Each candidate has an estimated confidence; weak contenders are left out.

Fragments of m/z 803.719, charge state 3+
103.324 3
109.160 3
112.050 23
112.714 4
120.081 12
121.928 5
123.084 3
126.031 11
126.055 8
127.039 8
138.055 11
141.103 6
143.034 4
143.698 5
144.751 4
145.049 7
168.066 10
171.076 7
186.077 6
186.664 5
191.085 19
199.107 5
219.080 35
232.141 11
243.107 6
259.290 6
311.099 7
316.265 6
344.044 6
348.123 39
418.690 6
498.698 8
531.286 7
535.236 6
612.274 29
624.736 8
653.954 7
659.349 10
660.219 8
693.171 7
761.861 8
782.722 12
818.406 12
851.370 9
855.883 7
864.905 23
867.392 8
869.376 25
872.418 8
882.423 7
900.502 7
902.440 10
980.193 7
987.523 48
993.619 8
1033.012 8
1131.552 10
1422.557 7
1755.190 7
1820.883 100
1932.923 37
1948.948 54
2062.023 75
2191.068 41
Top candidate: M(+15.99)AELQGQLGNQDVSQIQQQQK, carrying a sodium ion in place of a proton (+21.982 Da) at an undetermined site
Conf.: 0.90
Ions assigned: y16 = 1820.883; y18 = 2062.023; y17 = 1948.948; y8 = 987.523; y19 = 2191.068; b3 = 348.123; b2 = 219.080; a2 = 191.085; y14(2+) = 818.406; y20(2+) = 1131.552; y16-NH3(2+) = 902.440; y5 = 659.349; y13(2+) = 761.861; y15(2+) = 882.423; y7 = 900.502; y4 = 531.286; internal-NQ = 243.107

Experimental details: Sample organism: Exaiptasia diaphana. Recorded for this sample: material: whole anemones; extract: TiO2 phosphopeptide enrichment after high pH fractionation. Digest: trypsin. Peaks come from MaxQuant's processed lists, in which most multiply charged fragments are given as 1+.